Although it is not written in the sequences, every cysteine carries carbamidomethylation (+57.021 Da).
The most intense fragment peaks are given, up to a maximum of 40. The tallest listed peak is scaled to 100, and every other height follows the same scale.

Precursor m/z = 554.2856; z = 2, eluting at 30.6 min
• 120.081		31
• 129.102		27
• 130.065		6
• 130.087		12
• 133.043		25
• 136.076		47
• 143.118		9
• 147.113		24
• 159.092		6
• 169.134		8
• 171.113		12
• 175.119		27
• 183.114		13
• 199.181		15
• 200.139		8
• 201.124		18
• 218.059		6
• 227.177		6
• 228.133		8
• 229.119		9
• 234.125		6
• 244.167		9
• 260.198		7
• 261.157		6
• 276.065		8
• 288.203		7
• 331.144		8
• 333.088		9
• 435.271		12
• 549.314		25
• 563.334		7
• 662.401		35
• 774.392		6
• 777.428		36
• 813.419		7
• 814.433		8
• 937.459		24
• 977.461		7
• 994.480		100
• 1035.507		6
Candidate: IGCDINFLR, 99%
Chemical formula: C48H78N14O14S | Calculated mass: 1106.5543 Da | Share of listed intensity explained: 65% | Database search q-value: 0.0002 | Measured neutral mass: 1106.557 Da | Residues the ladder does not order: none
Annotated peaks:
175.119	y1
288.203	y2
435.271	y3
549.314	y4
662.401	y5
777.428	y6
937.459	y7
994.480	y8
171.113	b2
331.144	b3
977.461	y8-NH3
143.118	a2
200.139	int IN-CO
201.124	int DI-CO
218.059	int GC
228.133	int IN
229.119	int DI
276.065	int CD
333.088	int GCD
120.081	imm F
133.043	imm C(cam)

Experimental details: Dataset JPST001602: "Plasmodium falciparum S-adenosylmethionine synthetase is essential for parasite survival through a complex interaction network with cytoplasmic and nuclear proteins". Sample details: organism: Plasmodium falciparum; strain: NF54; extract: streptavidin pull-down of biotinylated proteins; method: nanoLC-MS/MS Orbitrap Exploris 480 DDA positive mode. The proteins had been digested by trypsin. The technique used to fragment the peptides was HCD.